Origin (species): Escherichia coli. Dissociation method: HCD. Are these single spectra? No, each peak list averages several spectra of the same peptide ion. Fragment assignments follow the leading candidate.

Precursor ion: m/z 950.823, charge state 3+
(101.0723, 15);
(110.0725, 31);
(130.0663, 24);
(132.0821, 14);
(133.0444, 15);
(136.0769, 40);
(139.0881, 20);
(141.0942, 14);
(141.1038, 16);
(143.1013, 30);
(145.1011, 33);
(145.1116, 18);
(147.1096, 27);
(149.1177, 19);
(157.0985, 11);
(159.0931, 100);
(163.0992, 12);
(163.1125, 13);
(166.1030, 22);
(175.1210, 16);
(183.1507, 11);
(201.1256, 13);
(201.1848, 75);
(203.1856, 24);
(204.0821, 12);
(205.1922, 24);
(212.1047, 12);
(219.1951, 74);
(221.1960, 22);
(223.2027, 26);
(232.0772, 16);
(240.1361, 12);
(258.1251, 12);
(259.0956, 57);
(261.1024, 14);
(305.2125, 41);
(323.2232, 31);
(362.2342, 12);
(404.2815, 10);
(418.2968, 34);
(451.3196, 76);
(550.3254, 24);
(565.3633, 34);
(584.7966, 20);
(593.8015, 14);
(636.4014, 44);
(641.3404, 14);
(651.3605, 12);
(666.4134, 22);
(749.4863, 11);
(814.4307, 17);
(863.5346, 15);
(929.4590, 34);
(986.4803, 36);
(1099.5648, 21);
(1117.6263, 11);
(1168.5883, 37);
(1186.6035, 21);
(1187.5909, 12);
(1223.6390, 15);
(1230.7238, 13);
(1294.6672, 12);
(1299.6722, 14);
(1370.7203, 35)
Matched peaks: y1 451.3196, y2 565.3633, y3 636.4014, y4 749.4863, y5 863.5346, y8 1223.6390, y9 1294.6672, b1 362.2342, b3 550.3254, b4 651.3605, b5 814.4307, b6 929.4590, b7 986.4803, b8 1099.5648, b9 1186.6035, b10 1299.6722, b11 1370.7203, b9-H2O 1168.5883, C(cam) immonium 133.0444, Y immonium 136.0769, W immonium 159.0931, cleaved tag 305.2125, b9+i 1187.5909
Possible sequences:
* [+304.2054]-GTSTYDGLSLAWAC[+57.0215]AENLANK[+304.2054] - very high
Modifications: an iTRAQ 8-plex tag on the N-terminus, carbamidomethylation on C14 and an iTRAQ 8-plex tag on K21; Calculated mass: 2849.4479 Da; Backbone bonds with an ion: 17 of 20; Source protein: DNA mismatch repair protein MutS (mutS, P23909); Position in protein: 698-718; Order taken from the database: T2-S3, C14-E16